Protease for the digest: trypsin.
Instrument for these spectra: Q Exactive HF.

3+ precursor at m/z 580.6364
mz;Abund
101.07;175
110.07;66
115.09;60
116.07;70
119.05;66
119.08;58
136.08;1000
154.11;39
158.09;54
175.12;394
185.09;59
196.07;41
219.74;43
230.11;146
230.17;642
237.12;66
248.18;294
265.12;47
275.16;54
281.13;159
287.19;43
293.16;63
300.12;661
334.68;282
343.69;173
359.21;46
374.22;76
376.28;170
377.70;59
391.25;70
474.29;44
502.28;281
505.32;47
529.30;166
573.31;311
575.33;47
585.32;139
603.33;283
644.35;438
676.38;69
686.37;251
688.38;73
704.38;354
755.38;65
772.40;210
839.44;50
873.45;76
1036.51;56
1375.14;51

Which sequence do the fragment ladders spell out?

Precursor neutral mass is 1738.887 Da (m/z 580.6364, charge state 3+).

From a start of water plus a proton (19.018), the y ions read from the C-terminal end:
y1 175.12: +156.10 = R
y(n) 573.31: +398.19 = an unresolved gap
y(n) 644.35: +71.04 = A
y(n) 772.40: +128.05 = Q
y(n) 873.45: +101.05 = T
y(n) 1036.51: +163.06 = Y
End of the y ladder to MH+: 703.38 = an unresolved gap

b series, read from the N-terminus, starting from a proton (1.007):
b1 287.19: +286.18 = G with the terminal +229.16
b2 374.22: +87.03 = S
b3 502.28: +128.06 = Q
b4 603.33: +101.05 = T
b5 704.38: +101.05 = T

That gives (+229.16)-GSQTTYTQA{398.19}R; these steps do not settle the rest.

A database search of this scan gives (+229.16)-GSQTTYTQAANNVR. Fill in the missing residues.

398.19 = ANNV (calculated 398.191)
The whole peptide comes to 1738.880 Da, against 1738.887 measured.

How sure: almost certain
Ion assignments:
  101.07 imm. Q
  136.08 imm. Y
  158.09 y1-NH3+
  175.12 y1+
  230.11 int. QT
  230.17 cleaved tag
  237.12 int. TY-CO
  265.12 int. TY
  287.19 b1+
  374.22 b2+
  474.29 a3+
  502.28 b3+
  573.31 y5+
  575.33 a4+
  585.32 b4-H2O+
  603.33 b4+
  644.35 y6+
  676.38 a5+
  686.37 b5-H2O+
  704.38 b5+
  755.38 y7-NH3+
  772.40 y7+
  873.45 y8+
  1036.51 y9+